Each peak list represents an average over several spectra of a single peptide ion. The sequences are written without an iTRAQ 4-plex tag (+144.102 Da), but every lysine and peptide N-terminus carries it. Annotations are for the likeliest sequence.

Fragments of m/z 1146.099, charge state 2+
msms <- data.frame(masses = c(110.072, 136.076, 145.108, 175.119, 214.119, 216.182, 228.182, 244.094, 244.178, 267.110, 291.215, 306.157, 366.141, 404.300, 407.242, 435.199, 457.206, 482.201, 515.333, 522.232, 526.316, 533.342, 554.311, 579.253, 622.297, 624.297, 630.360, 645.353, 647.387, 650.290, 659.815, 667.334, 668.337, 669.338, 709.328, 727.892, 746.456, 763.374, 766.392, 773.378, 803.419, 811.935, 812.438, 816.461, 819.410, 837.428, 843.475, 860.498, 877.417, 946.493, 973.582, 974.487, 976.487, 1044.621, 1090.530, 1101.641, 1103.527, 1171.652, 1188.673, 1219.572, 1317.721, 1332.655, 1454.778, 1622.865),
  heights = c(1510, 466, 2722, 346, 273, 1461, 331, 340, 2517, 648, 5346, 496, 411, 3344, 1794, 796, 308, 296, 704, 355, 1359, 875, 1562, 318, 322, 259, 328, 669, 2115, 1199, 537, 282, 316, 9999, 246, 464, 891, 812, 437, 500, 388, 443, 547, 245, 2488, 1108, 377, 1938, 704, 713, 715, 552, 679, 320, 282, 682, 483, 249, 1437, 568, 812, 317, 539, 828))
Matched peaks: y1 +K (291.215) | y2 +I (404.300) | y3 +E (533.342) | y4 +N (647.387) | y5 +V (746.456) | y6 +N (860.498) | y7 +I (973.582) | y8 +A (1044.621) | y9 +G (1101.641) | y10 +S (1188.673) | y11 +E (1317.721) | y12 +H (1454.778) | y12²⁺ (727.892) | y14 +PA (1622.865) | y14²⁺ (811.935) | b1 +V (244.178) | b2 +Y (407.242) | b3 +F (554.311) | b4 +D (669.338) | b5 +P (766.392) | b6 +A (837.428) | b7 +H (974.487) | b8 +E (1103.527) | b10²⁺ +SG (624.297) | b11²⁺ +A (659.815) | b13²⁺ +IN (773.378) | y3-H2O (515.333) | y4-NH3 (630.360) | y6-NH3 (843.475) | y10-NH3 (1171.652) | y14-NH3²⁺ (803.419) | b6-H2O (819.410) | a1 (216.182) | a3 (526.316) | a7 (946.493) | int NV (214.119) | int NE (244.094) | int HE (267.110) | int PAH (306.157) | int PAHE (435.199) | int NVNE (457.206) | int PAHES (522.232) | int PAHESG (579.253) | H immonium (110.072) | Y immonium (136.076) | cleaved tag (145.108) | y14²⁺ iso1 (812.438)
ID: VYFDPAHESGAINVNEIK
Estimated probability: 99%
Species: Plasmodium falciparum

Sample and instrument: Biological source: Plasmodium falciparum. Ion dissociation was performed by HCD.